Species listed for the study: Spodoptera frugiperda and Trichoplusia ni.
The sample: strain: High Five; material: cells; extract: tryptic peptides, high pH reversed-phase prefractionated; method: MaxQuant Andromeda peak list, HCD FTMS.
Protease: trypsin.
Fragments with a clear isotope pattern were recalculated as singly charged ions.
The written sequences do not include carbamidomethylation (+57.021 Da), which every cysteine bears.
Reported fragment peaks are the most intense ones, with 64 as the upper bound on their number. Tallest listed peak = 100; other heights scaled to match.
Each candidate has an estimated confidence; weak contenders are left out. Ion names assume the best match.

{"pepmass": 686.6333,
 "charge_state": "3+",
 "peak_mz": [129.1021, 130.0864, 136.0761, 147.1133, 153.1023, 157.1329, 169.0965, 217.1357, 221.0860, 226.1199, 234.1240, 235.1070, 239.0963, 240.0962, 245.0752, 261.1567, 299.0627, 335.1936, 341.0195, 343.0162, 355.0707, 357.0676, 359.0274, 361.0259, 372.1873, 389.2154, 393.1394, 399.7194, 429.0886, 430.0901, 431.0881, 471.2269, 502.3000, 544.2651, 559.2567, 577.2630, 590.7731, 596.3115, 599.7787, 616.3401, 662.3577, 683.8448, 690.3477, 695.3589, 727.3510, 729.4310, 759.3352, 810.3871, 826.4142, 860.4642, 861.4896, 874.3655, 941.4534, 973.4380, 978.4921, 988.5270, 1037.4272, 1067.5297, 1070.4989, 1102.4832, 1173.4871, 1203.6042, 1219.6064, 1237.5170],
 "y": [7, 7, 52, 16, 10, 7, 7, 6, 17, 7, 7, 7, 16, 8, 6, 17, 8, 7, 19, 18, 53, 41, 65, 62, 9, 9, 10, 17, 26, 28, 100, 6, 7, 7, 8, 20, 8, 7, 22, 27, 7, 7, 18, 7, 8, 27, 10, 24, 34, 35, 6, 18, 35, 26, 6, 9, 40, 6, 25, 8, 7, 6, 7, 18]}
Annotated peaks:
y1: 147.1133
y3: 335.1936
y6: 759.3352
y7: 874.3655
y8: 1037.4272
y10: 1237.5170
b6: 577.2630
b7: 690.3477
y1-H2O: 129.1021
y1-NH3: 130.0864
b6-H2O: 559.2567
a2: 157.1329
a7: 662.3577
imm(Y): 136.0761
Suggested sequence: LAGGYDLMAEYDNM(ox)YSTK
Assignment confidence: 0.90
Other contenders: none
Chemical formula: C89H132N20O32S2
Error: +1.1 ppm
Explained intensity: 20%
Cleavages seen: 8 of 17
Source protein: Antichymotrypsin-2-like isoform X1 (LOC113492637, A0A7E5VCJ0)
Protein's organism: Trichoplusia ni